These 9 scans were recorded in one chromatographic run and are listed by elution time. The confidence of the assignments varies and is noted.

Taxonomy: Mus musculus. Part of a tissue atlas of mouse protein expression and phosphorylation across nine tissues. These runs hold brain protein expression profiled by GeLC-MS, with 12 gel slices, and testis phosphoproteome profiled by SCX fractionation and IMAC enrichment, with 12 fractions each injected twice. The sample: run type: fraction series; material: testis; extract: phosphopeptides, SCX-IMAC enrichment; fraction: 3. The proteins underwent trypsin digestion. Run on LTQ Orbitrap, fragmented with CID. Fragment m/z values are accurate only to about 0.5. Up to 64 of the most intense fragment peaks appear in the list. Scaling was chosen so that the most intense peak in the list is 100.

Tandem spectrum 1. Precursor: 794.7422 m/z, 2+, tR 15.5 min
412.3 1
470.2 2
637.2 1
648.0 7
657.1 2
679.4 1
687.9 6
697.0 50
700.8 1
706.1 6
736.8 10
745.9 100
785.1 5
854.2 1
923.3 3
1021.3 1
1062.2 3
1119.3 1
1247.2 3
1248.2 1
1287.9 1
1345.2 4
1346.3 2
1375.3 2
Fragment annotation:
470.2	y4
637.2	y5
1375.3	y10
785.1	b6
1119.3	b8
1345.2	b10
1062.2	y8-17
412.3	b4-98
854.2	b7-98
1021.3	b8-98
1247.2	b10-98
745.9	precursor-98^2
1248.2	b10-98 M+1
1346.3	b10 M+1
Best candidate: GRS(ph)EC(cam)DS(ph)S(ph)PEPK [95%]
PTMs: phosphorylation on S3, carbamidomethylation on C5, phosphorylation on S7 and phosphorylation on S8
Chemical formula: C52H88N17O32P3S
Monoisotopic mass: 1587.4715 Da
Bonds covered: 5 of 11
Protein: Serine/arginine repetitive matrix protein 2 (Srrm2, Q8BTI8)
Protein's organism: Mus musculus

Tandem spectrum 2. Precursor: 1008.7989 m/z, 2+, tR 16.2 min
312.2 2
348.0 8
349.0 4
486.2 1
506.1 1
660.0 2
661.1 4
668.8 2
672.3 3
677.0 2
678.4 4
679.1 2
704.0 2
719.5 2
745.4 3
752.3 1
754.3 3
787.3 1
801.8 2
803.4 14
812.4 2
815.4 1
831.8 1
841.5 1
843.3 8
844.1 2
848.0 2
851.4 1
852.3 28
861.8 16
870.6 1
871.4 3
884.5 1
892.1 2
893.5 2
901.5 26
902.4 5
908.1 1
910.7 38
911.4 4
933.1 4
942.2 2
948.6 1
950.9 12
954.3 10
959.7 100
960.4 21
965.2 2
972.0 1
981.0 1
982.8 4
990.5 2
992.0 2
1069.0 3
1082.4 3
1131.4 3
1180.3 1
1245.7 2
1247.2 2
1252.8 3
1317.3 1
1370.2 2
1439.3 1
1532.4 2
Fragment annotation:
312.2	y2
672.3	y6
954.3	y8
901.5	y15^2
704.0	b6
1439.3	y13-98
852.3	y15-98^2
1247.2	b11-98
959.7	precursor-98^2
Best candidate: SQPS(ph)S(ph)GDEDS(ph)DDASSHR [30%] or S(ph)QPSS(ph)GDEDS(ph)DDASSHR [30%] or S(ph)QPS(ph)SGDEDS(ph)DDASSHR [25%] or another sequence or form [15%]
Localization is not certain.
Protein: G patch domain-containing protein 8 (Gpatch8, A2A6A1)
Protein's organism: Mus musculus

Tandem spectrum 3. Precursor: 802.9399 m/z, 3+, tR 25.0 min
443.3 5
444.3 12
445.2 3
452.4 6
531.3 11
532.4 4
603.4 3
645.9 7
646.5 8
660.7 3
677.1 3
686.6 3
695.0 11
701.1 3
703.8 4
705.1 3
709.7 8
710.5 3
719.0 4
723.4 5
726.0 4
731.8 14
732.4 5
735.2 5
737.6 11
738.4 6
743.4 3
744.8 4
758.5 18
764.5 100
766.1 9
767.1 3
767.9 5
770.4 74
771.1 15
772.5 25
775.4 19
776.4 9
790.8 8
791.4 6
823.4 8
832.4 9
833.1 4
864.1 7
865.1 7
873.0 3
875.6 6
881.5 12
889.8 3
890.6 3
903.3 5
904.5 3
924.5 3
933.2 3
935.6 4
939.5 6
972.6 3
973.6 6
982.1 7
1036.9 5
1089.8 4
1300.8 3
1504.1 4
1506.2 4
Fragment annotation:
444.3	y4
531.3	y5
646.5	y6
775.4	y7
686.6	y12^2
772.5	y14^2
881.5	b15^2
758.5	y7-17
695.0	y13-98^2
723.4	y14-98^2
766.1	b7-98
823.4	b8-98
703.8	b13-98^2
767.9	b14-98^2
832.4	b15-98^2
889.8	b16-98^2
933.2	b17-98^2
770.4	precursor-98^3
445.2	y4 M+1
532.4	y5 M+1
767.1	b7-98 M+1
776.4	y7 M+1
Best candidate: RQSS(ph)S(ph)SAGDS(ph)DGEQEDSPATR [30%] or RQS(ph)S(ph)SSAGDS(ph)DGEQEDSPATR [15%] or RQS(ph)SS(ph)SAGDS(ph)DGEQEDSPATR [15%] or RQSS(ph)SS(ph)AGDS(ph)DGEQEDSPATR [15%] or another sequence or form [25%]
Localization is not certain.

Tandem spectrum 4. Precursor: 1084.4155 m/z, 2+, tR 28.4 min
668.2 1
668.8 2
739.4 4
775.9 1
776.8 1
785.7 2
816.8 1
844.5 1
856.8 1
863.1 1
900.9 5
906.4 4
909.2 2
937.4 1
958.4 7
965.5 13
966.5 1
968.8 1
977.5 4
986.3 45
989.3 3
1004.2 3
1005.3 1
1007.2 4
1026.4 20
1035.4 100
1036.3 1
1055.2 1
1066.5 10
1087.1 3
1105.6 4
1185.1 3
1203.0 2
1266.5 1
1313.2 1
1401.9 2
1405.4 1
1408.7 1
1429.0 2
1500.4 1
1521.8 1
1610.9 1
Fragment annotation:
739.4	y7
965.5	y9
1066.5	y10
958.4	y17^2
909.2	y17-98^2
1004.2	b9-98
1185.1	b10-18
1035.4	precursor-98^2
966.5	y9 M+1
1005.3	b9-98 M+1
Best candidate: T(ph)AS(ph)EGS(ph)EAETPEAPKQPAK [80%] or T(ph)AS(ph)EGSEAET(ph)PEAPKQPAK [5%] or another sequence or form [15%]
Localization is not certain.
Protein: La-related protein 7 (Larp7, Q05CL8)
Protein's organism: Mus musculus

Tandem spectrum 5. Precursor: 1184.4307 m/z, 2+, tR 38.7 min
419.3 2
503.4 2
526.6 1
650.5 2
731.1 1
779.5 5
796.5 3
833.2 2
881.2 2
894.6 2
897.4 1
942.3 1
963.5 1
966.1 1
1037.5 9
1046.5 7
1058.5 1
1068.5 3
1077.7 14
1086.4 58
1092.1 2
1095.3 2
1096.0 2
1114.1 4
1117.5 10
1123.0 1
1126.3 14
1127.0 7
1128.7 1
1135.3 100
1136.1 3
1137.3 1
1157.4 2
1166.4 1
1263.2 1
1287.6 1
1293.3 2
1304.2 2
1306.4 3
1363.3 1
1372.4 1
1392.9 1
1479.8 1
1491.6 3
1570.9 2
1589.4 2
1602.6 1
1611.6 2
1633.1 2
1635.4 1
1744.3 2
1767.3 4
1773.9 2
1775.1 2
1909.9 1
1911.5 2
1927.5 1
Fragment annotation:
503.4	y4
779.5	y6
894.6	y7
963.5	y8-98
1092.1	y19-98^2
1046.5	b9-18
1491.6	b14-98
1135.3	precursor-98^2
Best candidate: SRVNS(ph)SGES(ph)GGES(ph)DEFLQSR [25%] or SRVNS(ph)S(ph)GESGGES(ph)DEFLQSR [20%] or SRVNSS(ph)GES(ph)GGES(ph)DEFLQSR [15%] or S(ph)RVNSSGES(ph)GGES(ph)DEFLQSR [10%] or another sequence or form [30%]
Localization is not certain.

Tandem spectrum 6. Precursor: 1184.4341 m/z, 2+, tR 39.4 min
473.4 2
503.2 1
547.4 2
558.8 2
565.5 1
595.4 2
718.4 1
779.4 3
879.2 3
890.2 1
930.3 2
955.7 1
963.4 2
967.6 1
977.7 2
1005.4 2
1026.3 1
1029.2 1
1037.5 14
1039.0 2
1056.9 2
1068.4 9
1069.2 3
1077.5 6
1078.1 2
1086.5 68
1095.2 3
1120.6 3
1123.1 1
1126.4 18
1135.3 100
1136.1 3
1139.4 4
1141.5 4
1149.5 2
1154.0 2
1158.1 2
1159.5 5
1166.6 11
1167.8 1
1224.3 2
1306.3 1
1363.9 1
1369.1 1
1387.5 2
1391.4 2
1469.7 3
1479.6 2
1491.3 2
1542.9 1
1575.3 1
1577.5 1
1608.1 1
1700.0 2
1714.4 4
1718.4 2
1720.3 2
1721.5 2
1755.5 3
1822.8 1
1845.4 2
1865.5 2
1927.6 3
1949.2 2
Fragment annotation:
779.4	y6
1391.4	y12
1387.5	b12
1479.6	y14-98
1927.6	y17-98
879.2	b8-98
1126.4	b9-18
1491.3	b14-98
1135.3	precursor-98^2
Best candidate: SRVNS(ph)S(ph)GES(ph)GGESDEFLQSR [25%] or S(ph)RVNSS(ph)GES(ph)GGESDEFLQSR [20%] or S(ph)RVNS(ph)SGES(ph)GGESDEFLQSR [20%] or SRVNS(ph)S(ph)GESGGES(ph)DEFLQSR [5%] or another sequence or form [30%]
Localization is not certain.

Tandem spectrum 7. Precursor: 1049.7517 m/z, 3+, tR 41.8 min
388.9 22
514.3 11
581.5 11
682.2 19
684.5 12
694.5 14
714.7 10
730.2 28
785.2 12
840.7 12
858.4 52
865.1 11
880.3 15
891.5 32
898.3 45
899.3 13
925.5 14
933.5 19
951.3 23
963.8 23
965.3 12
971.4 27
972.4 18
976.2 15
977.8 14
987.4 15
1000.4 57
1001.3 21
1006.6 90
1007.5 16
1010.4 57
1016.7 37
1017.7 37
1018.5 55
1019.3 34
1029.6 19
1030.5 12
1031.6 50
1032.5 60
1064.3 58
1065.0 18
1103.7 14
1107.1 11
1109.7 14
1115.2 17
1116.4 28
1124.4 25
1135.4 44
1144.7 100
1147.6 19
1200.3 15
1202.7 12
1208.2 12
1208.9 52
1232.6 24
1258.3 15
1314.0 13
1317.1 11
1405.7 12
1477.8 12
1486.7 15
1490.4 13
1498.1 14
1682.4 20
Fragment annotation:
682.2	y5
898.3	y7
1064.3	y18^2
1144.7	y19^2
1208.9	y20^2
730.2	b7
858.4	b8
1018.5	b9
1124.4	b20^2
1232.6	b22^2
1000.4	b9-18
1016.7	precursor-98^3
899.3	y7 M+1
1001.3	b9-18 M+1
Best candidate: VVTSDDIQC(cam)PSSS(ph)PESSDEFSETQM(ox)MR selected as M+2 [45%] or VVTSDDIQC(cam)PSS(ph)SPESSDEFSETQM(ox)MR selected as M+2 [15%] or VVTSDDIQC(cam)PSS(ph)SPESSDEFSETQMM(ox)R selected as M+2 [15%] or VVTSDDIQC(cam)PSSSPES(ph)SDEFSETQM(ox)MR selected as M+2 [5%] or another sequence or form [20%]
Localization is not certain.

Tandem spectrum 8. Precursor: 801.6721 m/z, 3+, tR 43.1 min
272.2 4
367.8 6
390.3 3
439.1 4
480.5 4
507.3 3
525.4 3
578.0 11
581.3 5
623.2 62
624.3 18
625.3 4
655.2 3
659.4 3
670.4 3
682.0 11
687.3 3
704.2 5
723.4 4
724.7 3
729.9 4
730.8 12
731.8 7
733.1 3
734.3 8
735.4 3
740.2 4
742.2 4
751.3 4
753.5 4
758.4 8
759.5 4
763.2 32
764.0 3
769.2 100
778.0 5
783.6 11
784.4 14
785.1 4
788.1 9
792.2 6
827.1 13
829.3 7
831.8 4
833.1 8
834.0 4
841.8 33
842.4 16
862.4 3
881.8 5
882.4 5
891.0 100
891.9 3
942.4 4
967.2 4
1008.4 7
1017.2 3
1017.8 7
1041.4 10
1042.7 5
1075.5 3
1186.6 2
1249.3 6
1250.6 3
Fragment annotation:
272.2	y2
439.1	y3
623.2	y5
751.3	y6
967.2	y8
1249.3	y10
682.0	y11^2
829.3	b7
942.4	b8
1041.4	b9
578.0	b10^2
827.1	b14^2
891.0	b15^2
525.4	y5-98
862.4	y7-18
778.0	b14-98^2
841.8	b15-98^2
788.1	y13^2 or y14-98^2
769.2	precursor-98^3
624.3	y5 M+1
Best candidate: RPPS(ph)PDVIVLS(ph)DSEQPSS(ph)PR [60%] or RPPS(ph)PDVIVLSDS(ph)EQPSS(ph)PR [30%]
Localization is not certain.
Protein: Transcriptional repressor p66 alpha (Gatad2a, Q8CHY6)
Protein's organism: Mus musculus

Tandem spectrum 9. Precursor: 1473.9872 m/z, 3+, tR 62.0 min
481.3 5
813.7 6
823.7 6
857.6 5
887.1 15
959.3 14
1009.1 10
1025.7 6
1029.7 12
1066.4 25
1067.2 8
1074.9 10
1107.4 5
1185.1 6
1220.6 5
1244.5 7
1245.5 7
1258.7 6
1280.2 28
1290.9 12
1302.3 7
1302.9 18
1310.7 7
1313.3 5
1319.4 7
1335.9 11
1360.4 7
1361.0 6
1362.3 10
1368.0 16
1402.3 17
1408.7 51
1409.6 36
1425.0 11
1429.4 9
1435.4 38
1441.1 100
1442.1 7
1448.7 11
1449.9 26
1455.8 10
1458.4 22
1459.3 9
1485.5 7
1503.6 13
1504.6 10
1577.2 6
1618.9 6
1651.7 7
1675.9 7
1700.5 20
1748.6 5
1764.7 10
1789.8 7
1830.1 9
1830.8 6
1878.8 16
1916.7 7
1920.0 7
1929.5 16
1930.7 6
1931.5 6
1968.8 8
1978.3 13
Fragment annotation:
887.1	y14^2
1916.7	y16
959.3	y16^2
1360.4	y24^2
1458.4	y26^2
1700.5	y31^2
1878.8	y34^2
1929.5	y35^2
1978.3	y36^2
1368.0	y37^3
1107.4	b10
1503.6	b14
1429.4	b28^2
1449.9	y26-18^2
1764.7	y32-18^2
1968.8	y36-18^2
1830.1	y34-98^2 or y33^2
1441.1	precursor-98^3
1504.6	b14 M+1
Best candidate: TSEFPTPLFSGPLEPVAC(cam)GSVISEGSPLTEQ(deam)EES(ph)S(ph)PSHDR selected as M+1 [30%] or TSEFPTPLFSGPLEPVAC(cam)GSVISEGS(ph)PLTEQEESS(ph)PSHDR selected as M+2 [20%] or TSEFPTPLFSGPLEPVAC(cam)GSVISEGSPLTEQEES(ph)S(ph)PSHDR selected as M+2 [5%] or TSEFPTPLFSGPLEPVAC(cam)GSVIS(ph)EGSPLTEQEESS(ph)PSHDR selected as M+2 [5%] or another sequence or form [40%]